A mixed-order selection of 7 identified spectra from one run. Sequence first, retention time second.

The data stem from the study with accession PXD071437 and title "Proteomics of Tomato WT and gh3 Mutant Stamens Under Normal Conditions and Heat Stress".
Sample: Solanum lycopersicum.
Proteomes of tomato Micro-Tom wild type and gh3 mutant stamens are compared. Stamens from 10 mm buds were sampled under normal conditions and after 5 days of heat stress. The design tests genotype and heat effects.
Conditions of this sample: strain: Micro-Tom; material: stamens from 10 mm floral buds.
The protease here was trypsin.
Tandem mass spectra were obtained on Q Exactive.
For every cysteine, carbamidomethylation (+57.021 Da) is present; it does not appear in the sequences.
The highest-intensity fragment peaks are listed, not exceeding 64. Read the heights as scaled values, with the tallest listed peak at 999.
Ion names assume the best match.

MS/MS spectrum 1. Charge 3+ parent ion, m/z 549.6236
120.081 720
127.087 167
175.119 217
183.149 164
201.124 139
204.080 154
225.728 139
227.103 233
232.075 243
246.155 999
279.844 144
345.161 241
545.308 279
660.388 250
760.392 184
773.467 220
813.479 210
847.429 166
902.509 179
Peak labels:
246.155  y2
545.308  y5
232.075  b2
345.161  b3
175.119  y1
760.392  y7
847.429  y8
204.080  a2
201.124  internal LS
Best match: ACLLQTLSSQALDAR
Confidence: 99%
tR = 82.0 min

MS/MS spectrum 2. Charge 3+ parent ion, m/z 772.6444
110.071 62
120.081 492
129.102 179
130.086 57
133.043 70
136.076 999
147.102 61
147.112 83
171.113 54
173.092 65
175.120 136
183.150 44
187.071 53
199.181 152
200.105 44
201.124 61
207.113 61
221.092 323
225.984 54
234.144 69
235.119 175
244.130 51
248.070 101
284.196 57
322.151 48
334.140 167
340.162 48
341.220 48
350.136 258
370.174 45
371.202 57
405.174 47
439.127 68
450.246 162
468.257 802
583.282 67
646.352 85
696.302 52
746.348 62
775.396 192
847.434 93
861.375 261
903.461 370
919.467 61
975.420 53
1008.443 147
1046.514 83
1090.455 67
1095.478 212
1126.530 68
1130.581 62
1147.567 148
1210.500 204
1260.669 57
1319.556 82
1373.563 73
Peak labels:
136.076  Imm-Y
468.257  y4
120.081  Imm-F
221.092  b2
861.375  y7
350.136  b3
1095.478  y9
1210.500  y10
129.102  y1-H2O
235.119  internal PH
334.140  internal GEF
450.246  y4-H2O
1008.443  y8
248.070  internal SC
147.112  y1
1373.563  y11
133.043  Imm-C(cam)
234.144  y2
439.127  internal CYD
583.282  y5
110.071  Imm-H
746.348  y6
130.086  y1-NH3
371.202  y3
187.071  internal GE
696.302  b6
322.151  internal PHS
405.174  internal GEFA
200.105  internal AQ
Best match: YGEFAQSCYDSFDYDPHSK
Confidence: 99%
tR = 62.0 min

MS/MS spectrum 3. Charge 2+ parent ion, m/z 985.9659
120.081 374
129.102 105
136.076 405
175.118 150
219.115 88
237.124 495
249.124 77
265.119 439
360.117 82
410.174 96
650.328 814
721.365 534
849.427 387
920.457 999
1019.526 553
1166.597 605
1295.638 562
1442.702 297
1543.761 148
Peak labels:
920.457  y8
650.328  y5
1166.597  y10
1295.638  y11
1019.526  y9
721.365  y6
237.124  a2
265.119  b2
136.076  Imm-Y
849.427  y7
120.081  Imm-F
1442.702  y12
175.118  y1
1543.761  y13
410.174  b3-H2O
249.124  internal TF
Best match: TYYTFEFVAQAPNYTR
Confidence: 99%
tR = 81.9 min

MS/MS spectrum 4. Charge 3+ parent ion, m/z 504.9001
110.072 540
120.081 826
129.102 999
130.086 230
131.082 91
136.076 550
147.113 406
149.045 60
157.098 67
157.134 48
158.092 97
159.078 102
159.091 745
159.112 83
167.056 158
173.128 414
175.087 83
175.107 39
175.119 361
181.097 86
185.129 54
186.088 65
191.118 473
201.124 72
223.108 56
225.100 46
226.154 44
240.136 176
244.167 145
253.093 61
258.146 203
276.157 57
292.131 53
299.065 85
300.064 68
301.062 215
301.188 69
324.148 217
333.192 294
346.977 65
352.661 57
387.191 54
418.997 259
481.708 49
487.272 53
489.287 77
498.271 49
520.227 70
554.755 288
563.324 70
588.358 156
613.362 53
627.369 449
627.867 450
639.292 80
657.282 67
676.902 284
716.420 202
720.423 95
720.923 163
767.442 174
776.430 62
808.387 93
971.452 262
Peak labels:
129.102  y1-H2O
120.081  Imm-F
159.091  Imm-W
110.072  Imm-H
191.118  a2
147.113  y1
554.755  b9++
971.452  y8
130.086  y1-NH3
258.146  y2-H2O
639.292  y10-NH3++
520.227  y4
657.282  y5
276.157  y2
387.191  y3-H2O
Best match: AFWHSQVHDEEK
Confidence: 99%
tR = 35.8 min

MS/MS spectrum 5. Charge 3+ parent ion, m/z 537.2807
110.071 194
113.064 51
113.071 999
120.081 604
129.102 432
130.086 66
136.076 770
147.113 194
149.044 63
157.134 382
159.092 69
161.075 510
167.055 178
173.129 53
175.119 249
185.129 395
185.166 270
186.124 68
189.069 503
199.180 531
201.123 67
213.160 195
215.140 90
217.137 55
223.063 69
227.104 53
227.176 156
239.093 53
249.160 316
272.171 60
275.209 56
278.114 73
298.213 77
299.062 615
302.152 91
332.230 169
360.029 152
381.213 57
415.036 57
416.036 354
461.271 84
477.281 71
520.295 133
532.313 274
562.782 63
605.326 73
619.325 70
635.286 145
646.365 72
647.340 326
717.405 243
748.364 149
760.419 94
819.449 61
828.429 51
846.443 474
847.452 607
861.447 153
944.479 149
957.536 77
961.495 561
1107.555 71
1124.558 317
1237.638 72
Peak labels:
136.076  Imm-Y
847.452  y8
961.495  y9
161.075  a2
189.069  b2
129.102  y1-H2O
647.340  y6
1124.558  y10
532.313  y5
147.113  y1
332.230  y3
760.419  y7
302.152  b3
461.271  y4
298.213  internal LAL
1237.638  y11
619.325  y11++
130.086  y1-NH3
562.782  y10++
275.209  y2
Best match: GMLALYNSLDAEGKK
Confidence: 99%
tR = 68.9 min

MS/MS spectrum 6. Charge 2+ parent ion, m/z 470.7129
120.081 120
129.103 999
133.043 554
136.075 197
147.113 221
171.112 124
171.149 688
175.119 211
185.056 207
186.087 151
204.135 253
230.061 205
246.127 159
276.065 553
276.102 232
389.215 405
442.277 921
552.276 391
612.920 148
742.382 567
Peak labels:
129.103  y1-H2O
133.043  a1
276.065  b2
389.215  y4
552.276  y5
204.135  y2
147.113  y1
136.075  Imm-Y
Best match: CDLYGQGK
Confidence: 99%
tR = 27.5 min

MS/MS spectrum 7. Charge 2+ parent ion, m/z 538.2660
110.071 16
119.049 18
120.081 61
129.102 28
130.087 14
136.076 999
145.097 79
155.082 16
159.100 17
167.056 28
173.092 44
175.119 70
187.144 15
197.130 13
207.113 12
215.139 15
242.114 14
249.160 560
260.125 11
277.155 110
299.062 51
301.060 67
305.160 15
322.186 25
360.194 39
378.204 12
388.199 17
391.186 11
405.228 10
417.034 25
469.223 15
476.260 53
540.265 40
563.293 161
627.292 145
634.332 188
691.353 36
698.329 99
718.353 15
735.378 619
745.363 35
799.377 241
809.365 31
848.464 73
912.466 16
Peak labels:
136.076  Imm-Y
735.378  y7-CH4SO
249.160  a2
799.377  y7
634.332  y6-CH4SO
563.293  y5-CH4SO
627.292  y5
277.155  b2
698.329  y6
145.097  internal TA-CO
848.464  y8-CH4SO
175.119  y1
120.081  Imm-F
476.260  y4-CH4SO
173.092  internal TA
540.265  y4
360.194  b3-H2O
322.186  y2
155.082  internal TA-H2O
912.466  y8
469.223  y3
305.160  y2-NH3
215.139  internal LT
187.144  internal LT-CO
242.114  internal TAS-H2O
197.130  internal LT-H2O
378.204  b3
260.125  internal TAS
391.186  y7-H2O++
405.228  y3-CH4SO
Best match: YLTASAM[Oxidation]FR
Confidence: 99%
tR = 48.3 min